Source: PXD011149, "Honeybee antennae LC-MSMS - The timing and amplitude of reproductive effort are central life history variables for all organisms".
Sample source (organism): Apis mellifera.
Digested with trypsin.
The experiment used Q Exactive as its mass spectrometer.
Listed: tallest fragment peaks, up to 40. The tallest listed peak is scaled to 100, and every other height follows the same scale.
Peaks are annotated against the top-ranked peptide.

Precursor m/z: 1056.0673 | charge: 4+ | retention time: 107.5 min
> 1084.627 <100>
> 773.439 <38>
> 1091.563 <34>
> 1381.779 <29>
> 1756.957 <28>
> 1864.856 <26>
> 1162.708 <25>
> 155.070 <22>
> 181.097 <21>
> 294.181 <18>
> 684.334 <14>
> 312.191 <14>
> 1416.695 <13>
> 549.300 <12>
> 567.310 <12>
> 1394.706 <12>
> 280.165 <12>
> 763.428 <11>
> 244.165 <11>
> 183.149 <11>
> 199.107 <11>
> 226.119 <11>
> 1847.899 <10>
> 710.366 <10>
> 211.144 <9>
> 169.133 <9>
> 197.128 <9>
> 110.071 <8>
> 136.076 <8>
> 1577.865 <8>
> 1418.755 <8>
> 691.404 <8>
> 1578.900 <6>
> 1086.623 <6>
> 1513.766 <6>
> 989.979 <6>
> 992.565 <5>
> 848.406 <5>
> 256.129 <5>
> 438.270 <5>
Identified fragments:
imm(H) 110.071
internal PGT 256.129
internal PVP 294.181
internal TPL 312.191
internal PINI 438.270
internal PGTPLT 567.310
b6+ 684.334
y13++ 691.404
y7+ 773.439
b18++ 989.979
y10+ 1084.627
y13+ 1381.779
b17-H2O+ 1847.899
Candidate: MPINIDPGVHSSFNLDQLVPGTPLTPVPTVPTLPTISEVK - 60%